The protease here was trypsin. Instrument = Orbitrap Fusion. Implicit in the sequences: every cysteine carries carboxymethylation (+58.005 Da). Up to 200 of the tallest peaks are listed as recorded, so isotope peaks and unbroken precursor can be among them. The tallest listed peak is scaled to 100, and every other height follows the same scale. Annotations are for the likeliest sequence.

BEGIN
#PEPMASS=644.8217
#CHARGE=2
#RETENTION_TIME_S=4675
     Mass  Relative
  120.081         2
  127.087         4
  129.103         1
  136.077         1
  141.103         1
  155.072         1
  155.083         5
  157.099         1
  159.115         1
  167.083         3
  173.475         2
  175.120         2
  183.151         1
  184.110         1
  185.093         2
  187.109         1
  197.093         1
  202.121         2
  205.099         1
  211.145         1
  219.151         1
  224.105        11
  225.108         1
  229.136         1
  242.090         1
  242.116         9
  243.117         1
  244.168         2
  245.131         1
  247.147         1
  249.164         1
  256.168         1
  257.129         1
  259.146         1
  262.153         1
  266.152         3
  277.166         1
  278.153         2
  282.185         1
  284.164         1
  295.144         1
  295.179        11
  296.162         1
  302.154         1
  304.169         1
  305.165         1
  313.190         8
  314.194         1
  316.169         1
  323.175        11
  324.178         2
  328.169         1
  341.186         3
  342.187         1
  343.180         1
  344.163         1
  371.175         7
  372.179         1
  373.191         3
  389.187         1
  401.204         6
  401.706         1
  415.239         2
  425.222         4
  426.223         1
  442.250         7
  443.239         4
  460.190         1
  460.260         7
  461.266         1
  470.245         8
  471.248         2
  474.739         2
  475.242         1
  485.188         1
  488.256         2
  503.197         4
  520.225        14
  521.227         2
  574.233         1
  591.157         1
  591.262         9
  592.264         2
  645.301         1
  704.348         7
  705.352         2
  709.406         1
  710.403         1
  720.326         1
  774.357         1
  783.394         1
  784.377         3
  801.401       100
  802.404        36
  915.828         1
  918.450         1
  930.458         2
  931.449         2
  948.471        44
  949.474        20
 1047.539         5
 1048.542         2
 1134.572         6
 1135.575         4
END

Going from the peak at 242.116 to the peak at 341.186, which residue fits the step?
The gap comes to 99.070. The residue that fits is valine (V), residue mass 99.068.

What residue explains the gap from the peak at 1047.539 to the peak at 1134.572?
gap=87.033; residue=serine (S); residue mass=87.032

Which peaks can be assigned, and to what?
m/z 801.401: y7
m/z 948.471: y8
m/z 802.404: y7 13C
m/z 949.474: y8 13C
m/z 520.225: y4
m/z 323.175: b4-H2O
m/z 224.105: b3-H2O
m/z 591.262: y5
m/z 242.116: b3
m/z 313.190: a4
m/z 470.245: b5-H2O
m/z 460.260: a5
m/z 704.348: y6
m/z 1134.572: y10
m/z 401.204: y7^2
m/z 155.083: b2
m/z 1047.539: y9
m/z 127.087: a2
m/z 1135.575: y10 13C
m/z 503.197: y4-NH3
m/z 266.152: int PSV-H2O
m/z 341.186: b4
m/z 784.377: y7-NH3
m/z 167.083: int PS-H2O
m/z 1048.542: y9 13C
m/z 521.227: y4 13C
m/z 931.449: y8-NH3
m/z 930.458: y8-H2O
m/z 185.093: int PS
m/z 120.081: imm F
m/z 175.120: y1
m/z 324.178: b4-H2O 13C
m/z 471.248: b5-H2O 13C
m/z 474.739: y8^2
m/z 592.264: y5 13C
m/z 705.352: y6 13C
m/z 488.256: b5
m/z 282.185: int PLA
m/z 401.706: y7^2 13C
m/z 211.145: int PL
m/z 461.266: a5 13C
m/z 247.147: int VF
m/z 284.164: int PSV
m/z 475.242: y8^2 13C
m/z 225.108: b3-H2O 13C
m/z 219.151: int VF-CO
m/z 262.153: y2
m/z 159.115: int SV-CO
m/z 245.131: int FP
m/z 157.099: int PS-CO
m/z 183.151: int PL-CO
m/z 783.394: y7-H2O
m/z 344.163: y6-NH3^2
m/z 574.233: y5-NH3
m/z 187.109: int SV
m/z 243.117: b3 13C
m/z 314.194: a4 13C
m/z 342.187: b4 13C

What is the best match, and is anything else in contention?
GPSVFPLAPCSR - confident, 99%

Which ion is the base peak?
That peak, m/z 801.401, is y7: the last 7 residues (PLAPCSR), charge 1+.